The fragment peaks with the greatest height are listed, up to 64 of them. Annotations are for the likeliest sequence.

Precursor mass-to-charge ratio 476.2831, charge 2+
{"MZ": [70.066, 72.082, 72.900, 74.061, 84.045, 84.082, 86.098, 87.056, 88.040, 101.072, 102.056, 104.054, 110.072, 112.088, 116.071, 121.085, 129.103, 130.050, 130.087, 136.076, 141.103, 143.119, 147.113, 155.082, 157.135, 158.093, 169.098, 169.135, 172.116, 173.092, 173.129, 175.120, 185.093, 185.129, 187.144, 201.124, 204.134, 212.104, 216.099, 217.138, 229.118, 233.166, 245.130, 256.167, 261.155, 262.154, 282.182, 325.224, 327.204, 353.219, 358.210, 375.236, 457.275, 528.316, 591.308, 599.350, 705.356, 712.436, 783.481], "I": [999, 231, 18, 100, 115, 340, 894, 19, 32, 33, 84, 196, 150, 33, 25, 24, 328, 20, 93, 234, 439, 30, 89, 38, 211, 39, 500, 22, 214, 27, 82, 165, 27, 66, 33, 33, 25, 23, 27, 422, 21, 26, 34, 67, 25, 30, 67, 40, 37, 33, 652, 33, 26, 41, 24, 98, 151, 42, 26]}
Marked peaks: y1 147.113; y2 204.134; y3 261.155; y4 358.210; y5 457.275; y6 528.316; y7 599.350; y8 712.436; y9 783.481; b2 169.098; b4 353.219; y1-H2O 129.103; y1-NH3 130.087; a2 141.103; a4 325.224; internal PG 155.082; internal AL-CO 157.135; internal AL 185.129; internal PGG 212.104; internal ALA 256.167; internal PAL 282.182; internal ALAA 327.204; immonium P 70.066; immonium V 72.082; immonium K-NH3 84.082; immonium L/I 86.098
Call: APALAAVPGGK (near certain)
Modified residues: none | Formula: C43H74N12O12 | Monoisotopic mass: 950.5549 Da | Error: -3.4 ppm | Backbone bonds with an ion: 9 of 10 | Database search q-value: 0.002 | Source protein: Heat shock protein 75 kDa, mitochondrial (TRAP1, Q12931) | Residues: 21-31 | Species: Homo sapiens | Measured neutral mass: 950.552 Da | Order taken from the database: A1-P2

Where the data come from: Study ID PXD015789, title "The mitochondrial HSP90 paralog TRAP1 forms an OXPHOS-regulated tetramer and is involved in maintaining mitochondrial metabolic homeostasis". The specimen is from Homo sapiens. The sample: strain: HEK293T; material: mitochondrial lysate pull-down; treatment: bait: TRAP1 E115A/R402A (low ATPase). Cleaved with trypsin. The mass spectrometer used was Q Exactive, with HCD as the fragmentation method.